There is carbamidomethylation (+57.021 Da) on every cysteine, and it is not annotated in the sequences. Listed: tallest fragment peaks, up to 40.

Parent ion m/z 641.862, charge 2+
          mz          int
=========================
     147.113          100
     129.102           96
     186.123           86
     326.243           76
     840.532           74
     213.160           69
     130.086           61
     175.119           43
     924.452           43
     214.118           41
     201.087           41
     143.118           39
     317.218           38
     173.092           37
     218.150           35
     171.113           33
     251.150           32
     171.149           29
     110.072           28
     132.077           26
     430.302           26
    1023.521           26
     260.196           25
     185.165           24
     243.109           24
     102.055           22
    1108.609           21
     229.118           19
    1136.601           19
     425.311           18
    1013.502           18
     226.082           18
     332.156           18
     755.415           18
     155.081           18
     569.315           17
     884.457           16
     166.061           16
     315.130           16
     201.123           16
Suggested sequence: AENQPIRDVLK - 99%
PTMs: none; Chemical formula: C55H95N17O18; Backbone bonds with an ion: 6 of 10; Protein match: Leucine-rich PPR motif-containing protein, mitochondrial (LRPPRC, P42704); Taxon: Homo sapiens; Observed mass: 1281.709 Da
Assigned peaks: y1 at 147.113 | y2 at 260.196 | y7 at 840.532 | b2 at 201.087 | b3 at 315.130 | b8 at 924.452 | b9 at 1023.521 | b10 at 1136.601 | y1-H2O at 129.102 | y1-NH3 at 130.086 | a2 at 173.092 | a10 at 1108.609 | imm(E) at 102.055

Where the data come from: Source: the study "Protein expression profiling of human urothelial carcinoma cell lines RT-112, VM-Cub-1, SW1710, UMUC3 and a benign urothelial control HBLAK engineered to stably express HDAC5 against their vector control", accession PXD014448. The sample material stems from Homo sapiens. Protein digestion was performed with trypsin. Run on Q Exactive, fragmented with HCD.